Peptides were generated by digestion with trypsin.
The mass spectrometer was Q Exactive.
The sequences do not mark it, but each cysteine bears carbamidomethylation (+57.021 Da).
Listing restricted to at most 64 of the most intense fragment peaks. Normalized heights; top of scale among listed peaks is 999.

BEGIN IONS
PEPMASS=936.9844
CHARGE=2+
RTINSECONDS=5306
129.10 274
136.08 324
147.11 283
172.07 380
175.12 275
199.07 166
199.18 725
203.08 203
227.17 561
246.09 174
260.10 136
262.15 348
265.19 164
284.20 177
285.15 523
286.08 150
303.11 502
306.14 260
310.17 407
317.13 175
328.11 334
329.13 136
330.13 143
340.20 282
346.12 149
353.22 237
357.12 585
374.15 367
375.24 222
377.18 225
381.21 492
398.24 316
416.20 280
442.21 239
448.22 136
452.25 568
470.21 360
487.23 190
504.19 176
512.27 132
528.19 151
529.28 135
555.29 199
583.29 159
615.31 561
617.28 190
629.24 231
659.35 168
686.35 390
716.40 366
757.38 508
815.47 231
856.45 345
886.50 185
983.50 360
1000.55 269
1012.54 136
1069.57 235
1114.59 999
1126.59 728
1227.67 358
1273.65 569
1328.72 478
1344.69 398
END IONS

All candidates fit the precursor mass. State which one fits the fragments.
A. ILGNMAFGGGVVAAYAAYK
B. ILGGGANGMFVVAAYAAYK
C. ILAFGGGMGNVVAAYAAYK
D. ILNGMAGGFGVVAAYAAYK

Best fit: A

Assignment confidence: firm, 99%
Peak identities: y12 = 1126.59, a2 = 199.18, y13 = 1273.65, y4 = 452.25, b2 = 227.17, y5 = 615.31, int LGN = 285.15, y7 = 757.38, int GNM = 303.11, y3 = 381.21, y2 = 310.17, y14 = 1344.69, y6 = 686.35, int GN = 172.07, int GNMA = 374.15, y8 = 856.45, imm(Y) = 136.08, b4 = 398.24, y1 = 147.11, int LGNM = 416.20, y1-H2O = 129.10, int AAY = 306.14, y11 = 1069.57, int AAYA = 377.18, int MA = 203.08, b3 = 284.20, int NMA = 317.13, int NM = 246.09, b6-NH3 = 583.29, y10 = 1012.54, b5 = 529.28